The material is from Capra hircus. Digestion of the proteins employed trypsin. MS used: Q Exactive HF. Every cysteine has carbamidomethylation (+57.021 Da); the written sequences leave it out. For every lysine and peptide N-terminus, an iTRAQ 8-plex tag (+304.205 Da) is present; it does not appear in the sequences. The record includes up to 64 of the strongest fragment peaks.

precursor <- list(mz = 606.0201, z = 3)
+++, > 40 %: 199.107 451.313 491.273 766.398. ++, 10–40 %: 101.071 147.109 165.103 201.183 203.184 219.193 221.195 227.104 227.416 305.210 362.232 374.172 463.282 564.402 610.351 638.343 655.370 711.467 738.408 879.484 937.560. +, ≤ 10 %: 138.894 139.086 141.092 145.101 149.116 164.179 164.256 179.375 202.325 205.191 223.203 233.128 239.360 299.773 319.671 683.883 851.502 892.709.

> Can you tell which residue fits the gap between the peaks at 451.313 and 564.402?
The interval measures 113.089 and matches leucine or isoleucine (L/I), residue mass 113.084.

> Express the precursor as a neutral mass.
Using (m/z − 1.00728) × 3, the mass is 1815.038 Da.

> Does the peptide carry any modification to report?
No, none.

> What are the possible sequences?
GEFQLPEFLK
Match probability: 0.99
Not ruled out: none in contention

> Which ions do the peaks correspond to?
101.07 is imm. Q | 305.21 is cleaved tag | 362.23 is b1 | 451.31 is y1 | 463.28 is a2 | 491.27 is b2 | 564.40 is y2 | 610.35 is a3 | 638.34 is b3 | 711.47 is y3 | 738.41 is a4 | 766.40 is b4 | 879.48 is b5 | 937.56 is y5

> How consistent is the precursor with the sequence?
Error -0.4 ppm vs. calculated m/z 606.0203.

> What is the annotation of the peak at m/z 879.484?
What appears at m/z 879.484 is b5, namely the first 5 residues (GEFQL), charge 1+.

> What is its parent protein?
Protein-tyrosine sulfotransferase (TPST1, A0A452FDP9), residues 352 to 361.